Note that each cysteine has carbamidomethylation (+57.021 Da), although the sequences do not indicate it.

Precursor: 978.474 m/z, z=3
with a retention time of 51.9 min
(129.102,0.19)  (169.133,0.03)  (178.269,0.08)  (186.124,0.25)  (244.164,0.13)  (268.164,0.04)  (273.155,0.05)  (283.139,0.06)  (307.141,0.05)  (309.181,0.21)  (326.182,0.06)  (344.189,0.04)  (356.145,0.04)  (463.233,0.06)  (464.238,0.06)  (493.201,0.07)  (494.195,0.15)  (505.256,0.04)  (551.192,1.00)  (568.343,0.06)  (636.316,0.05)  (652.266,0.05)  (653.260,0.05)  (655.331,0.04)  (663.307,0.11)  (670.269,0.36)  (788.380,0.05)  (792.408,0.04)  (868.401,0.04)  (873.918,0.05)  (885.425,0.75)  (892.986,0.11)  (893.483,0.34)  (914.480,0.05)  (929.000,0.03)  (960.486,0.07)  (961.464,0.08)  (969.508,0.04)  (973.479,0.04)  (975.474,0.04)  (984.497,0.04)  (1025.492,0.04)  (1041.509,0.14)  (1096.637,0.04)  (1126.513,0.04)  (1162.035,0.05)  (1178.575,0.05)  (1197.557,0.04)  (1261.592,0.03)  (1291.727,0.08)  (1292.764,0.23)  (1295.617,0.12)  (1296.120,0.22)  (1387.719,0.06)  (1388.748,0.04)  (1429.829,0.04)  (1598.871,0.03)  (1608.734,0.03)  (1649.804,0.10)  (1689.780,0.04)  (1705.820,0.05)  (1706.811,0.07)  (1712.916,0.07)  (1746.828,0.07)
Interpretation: ASGKPVAATMCIGPEGDLHGVPPGECAVR [fairly high]
Calculated monoisotopic mass: 2932.3994 Da
Intensity explained: 29%
Cleavages seen: 12 of 28
Protein: Betaine--homocysteine S-methyltransferase 1 (Bhmt, O35490)
Taxon: Mus musculus
Measured neutral mass: 2932.400 Da
Residues the ladder does not order: A1-K4, P5-V6, T9-M10, C11-I12, G13-L18, P23-E25, C26-R29
Fragment annotation: 505.256 (y4); 788.380 (y7 +PGE); 885.425 (y8 +P); 984.497 (y9 +V); 1041.509 (y10 +G); 1178.575 (y11 +H); 1746.828 (y17); 873.918 (y17 2+); 1126.513 (y21 2+); 1162.035 (y22 2+ +A); 1197.557 (y23 2+ +A); 1295.617 (y25 2+ +PV); 344.189 (b4); 914.480 (b10); 975.474 (b20 2+); 868.401 (y8-NH3); 326.182 (b4-H2O); 268.164 (int(PVA)); 273.155 (int(SGK)); 1296.120 (y25 2+ 13C)

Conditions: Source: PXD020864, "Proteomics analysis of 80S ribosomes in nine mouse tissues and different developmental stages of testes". Sample origin: Mus musculus. Sample conditions: material: liver; time: adult; extract: 80S ribosome (monosome) proteins. Digestion enzyme: trypsin. Acquisition details: instrument Orbitrap Fusion Lumos, fragmentation HCD.